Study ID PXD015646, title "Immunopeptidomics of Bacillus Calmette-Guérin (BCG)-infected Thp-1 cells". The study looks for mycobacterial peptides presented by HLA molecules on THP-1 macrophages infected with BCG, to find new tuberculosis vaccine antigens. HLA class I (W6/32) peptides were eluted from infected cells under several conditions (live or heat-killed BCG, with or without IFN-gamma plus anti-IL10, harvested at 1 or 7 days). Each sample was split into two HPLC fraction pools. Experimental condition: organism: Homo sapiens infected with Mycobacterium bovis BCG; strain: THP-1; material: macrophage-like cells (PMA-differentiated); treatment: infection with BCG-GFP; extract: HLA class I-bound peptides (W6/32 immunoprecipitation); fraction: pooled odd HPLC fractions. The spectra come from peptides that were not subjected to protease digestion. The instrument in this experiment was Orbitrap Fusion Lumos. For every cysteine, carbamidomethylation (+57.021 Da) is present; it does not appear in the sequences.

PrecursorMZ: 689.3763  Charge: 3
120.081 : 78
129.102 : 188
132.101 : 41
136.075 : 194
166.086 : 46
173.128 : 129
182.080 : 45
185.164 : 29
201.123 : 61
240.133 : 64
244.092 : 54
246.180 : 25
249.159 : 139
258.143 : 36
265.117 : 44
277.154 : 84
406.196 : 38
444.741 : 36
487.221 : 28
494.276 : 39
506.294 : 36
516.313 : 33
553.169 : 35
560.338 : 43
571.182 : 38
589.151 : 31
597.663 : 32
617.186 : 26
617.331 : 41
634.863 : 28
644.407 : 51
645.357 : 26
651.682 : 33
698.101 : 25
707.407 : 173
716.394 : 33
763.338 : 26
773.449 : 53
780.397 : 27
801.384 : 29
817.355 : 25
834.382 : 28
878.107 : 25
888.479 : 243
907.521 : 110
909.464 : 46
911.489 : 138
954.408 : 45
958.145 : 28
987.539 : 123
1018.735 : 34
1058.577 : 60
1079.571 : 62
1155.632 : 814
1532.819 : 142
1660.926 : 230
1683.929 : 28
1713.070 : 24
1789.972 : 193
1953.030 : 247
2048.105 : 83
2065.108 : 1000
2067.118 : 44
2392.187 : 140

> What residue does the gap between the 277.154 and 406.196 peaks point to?
The step is 129.042; glutamate (E) has residue mass 129.043 and matches it.

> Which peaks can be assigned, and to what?
132.101 y1 | 136.075 imm Y | 240.133 internal EK-H2O | 249.159 a2 | 258.143 internal EK | 265.117 internal TY | 277.154 b2 | 406.196 b3 | 444.741 y7^2+ | 494.276 y8^2+ | 506.294 internal KTYL | 516.313 y4 | 617.331 b5-H2O | 634.863 y11^2+ | 644.407 y5 | 651.682 y16^3+ | 716.394 y12^2+ | 773.449 y6 | 780.397 b6-H2O | 888.479 y7 | 911.489 b7 | 987.539 y8 | 1058.577 y9 | 1079.571 b9 | 1155.632 y10 | 1532.819 y13 | 1660.926 y14 | 1789.972 y15 | 1953.030 y16

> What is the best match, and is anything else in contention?
LYEKTYLPAVDEKLRDL
Confidence: 99%
Competing matches: none in contention